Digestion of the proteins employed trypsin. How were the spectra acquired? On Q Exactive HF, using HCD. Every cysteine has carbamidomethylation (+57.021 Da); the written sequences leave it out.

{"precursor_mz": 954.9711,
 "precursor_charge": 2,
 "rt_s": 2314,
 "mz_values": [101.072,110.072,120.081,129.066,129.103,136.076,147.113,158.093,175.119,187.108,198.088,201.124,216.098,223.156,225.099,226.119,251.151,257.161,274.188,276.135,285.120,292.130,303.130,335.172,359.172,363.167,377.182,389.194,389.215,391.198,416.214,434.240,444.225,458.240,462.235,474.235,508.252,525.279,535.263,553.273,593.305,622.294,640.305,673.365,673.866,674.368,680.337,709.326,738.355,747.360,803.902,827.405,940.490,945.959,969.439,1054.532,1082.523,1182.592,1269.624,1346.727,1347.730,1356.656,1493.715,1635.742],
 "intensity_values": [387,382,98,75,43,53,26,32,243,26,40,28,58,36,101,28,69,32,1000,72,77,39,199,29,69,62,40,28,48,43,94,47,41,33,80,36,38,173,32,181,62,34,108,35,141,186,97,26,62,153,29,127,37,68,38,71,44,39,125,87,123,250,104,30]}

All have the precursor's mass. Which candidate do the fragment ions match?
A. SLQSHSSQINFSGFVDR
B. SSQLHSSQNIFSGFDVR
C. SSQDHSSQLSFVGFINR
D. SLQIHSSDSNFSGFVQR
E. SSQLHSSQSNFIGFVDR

B, which is SSQLHSSQNIFSGFDVR.

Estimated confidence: almost certain, 99%
Assignments:
ion	m/z
Q immonium	101.07
H immonium	110.07
F immonium	120.08
y1-NH3	158.09
y1	175.12
int(SQ-H2O)	198.09
int(SQ)	216.10
int(LH-CO)	223.16
int(HS)	225.10
int(LH)	251.15
y2-NH3	257.16
y2	274.19
b3-H2O	285.12
int(FSG)	292.13
b3	303.13
y3	389.22
b4	416.21
y8-NH3 2+	462.24
a5	525.28
b5-H2O	535.26
b5	553.27
y5	593.31
b6-H2O	622.29
b6	640.31
y6	680.34
b7-H2O	709.33
y13-H2O 2+	738.36
y13 2+	747.36
y14 2+	803.90
y7	827.41
y8	940.49
precursor-H2O 2+	945.96
b9	969.44
y9	1054.53
b10	1082.52
y10	1182.59
y11	1269.62
y12	1356.66
y13	1493.72
b15	1635.74